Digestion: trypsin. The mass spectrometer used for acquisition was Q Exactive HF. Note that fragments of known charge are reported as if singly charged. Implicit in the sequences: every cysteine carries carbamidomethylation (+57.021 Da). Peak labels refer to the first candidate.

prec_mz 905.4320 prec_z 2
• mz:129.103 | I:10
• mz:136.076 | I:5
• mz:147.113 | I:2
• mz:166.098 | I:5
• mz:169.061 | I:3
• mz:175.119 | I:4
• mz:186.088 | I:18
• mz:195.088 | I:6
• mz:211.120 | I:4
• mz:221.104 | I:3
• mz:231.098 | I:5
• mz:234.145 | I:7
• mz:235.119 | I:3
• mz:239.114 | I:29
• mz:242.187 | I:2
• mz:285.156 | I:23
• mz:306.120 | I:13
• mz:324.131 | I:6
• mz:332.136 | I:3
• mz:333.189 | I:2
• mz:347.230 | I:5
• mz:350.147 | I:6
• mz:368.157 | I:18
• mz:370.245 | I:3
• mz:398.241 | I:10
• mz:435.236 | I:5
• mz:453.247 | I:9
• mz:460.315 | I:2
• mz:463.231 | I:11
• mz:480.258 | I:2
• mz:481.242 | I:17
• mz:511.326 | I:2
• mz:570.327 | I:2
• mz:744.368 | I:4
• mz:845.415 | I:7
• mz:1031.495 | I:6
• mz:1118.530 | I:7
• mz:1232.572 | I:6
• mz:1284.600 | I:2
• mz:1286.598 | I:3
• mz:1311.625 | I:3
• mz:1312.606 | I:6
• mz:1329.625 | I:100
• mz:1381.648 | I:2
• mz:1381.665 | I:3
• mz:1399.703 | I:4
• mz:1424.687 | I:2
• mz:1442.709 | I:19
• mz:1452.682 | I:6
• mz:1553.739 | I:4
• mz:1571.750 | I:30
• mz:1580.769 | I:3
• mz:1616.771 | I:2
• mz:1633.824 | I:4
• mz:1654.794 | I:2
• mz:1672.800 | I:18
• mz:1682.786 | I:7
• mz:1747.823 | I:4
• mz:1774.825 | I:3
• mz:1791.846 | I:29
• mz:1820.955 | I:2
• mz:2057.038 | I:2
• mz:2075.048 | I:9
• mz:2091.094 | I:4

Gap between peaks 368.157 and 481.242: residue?
The two peaks differ by 113.085; this matches leucine or isoleucine (L/I), residue mass 113.084.

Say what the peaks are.
y11 1329.625; y13 1571.750; b2 239.114; y12 1442.709; b3 368.157; y14 1672.800; b4 481.242; b4-H2O 463.231; a4 453.247; y7 845.415; y9 1118.530; y10 1232.572; b3-H2O 350.147; b11-H2O 1312.606; y8 1031.495; imm. Y 136.076; internal TE 231.098; y13-H2O 1553.739; a2 211.120; y1 175.119; y6 744.368; y11-H2O 1311.625; b2-H2O 221.104; y3 333.189; y4 480.258; y12-H2O 1424.687; y14-H2O 1654.794

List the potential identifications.
HTELPNSWTTYFGTR (99%)

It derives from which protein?
27 kDa antigen Cfp30B (SRIMR7_36310, A0ABY3ZE21), residues 67 to 81.

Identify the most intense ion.
It is y11 at m/z 1329.625: the last 11 residues (PNSWTTYFGTR), charge 1+.